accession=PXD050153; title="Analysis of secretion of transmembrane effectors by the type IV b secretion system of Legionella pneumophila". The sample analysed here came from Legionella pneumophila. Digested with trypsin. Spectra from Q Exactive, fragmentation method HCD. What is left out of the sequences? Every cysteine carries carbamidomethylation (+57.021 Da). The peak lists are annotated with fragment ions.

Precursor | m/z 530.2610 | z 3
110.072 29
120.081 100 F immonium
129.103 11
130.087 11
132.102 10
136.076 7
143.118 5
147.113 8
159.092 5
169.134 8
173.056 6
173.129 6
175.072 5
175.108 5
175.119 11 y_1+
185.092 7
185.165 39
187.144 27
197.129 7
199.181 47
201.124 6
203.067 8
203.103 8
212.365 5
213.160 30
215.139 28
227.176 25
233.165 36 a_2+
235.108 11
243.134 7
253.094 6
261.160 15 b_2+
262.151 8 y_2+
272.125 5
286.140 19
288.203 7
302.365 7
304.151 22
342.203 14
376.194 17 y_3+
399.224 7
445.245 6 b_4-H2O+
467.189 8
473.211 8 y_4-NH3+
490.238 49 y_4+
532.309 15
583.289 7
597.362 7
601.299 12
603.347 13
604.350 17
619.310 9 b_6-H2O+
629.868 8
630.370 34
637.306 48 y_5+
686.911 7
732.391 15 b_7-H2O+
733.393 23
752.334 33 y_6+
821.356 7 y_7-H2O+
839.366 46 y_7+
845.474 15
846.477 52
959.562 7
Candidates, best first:
#1 FLTTSSLSDFNNSR | almost certain, 99%
Modifications: none
Calculated monoisotopic mass: 1587.7529 Da
Mass error: +5.2 ppm
Share of listed intensity explained: 37%
Backbone bonds with an ion: 8 of 13
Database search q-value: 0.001
Measured neutral mass: 1587.761 Da
Residues whose order the peaks leave open: F1-L2, T3-L7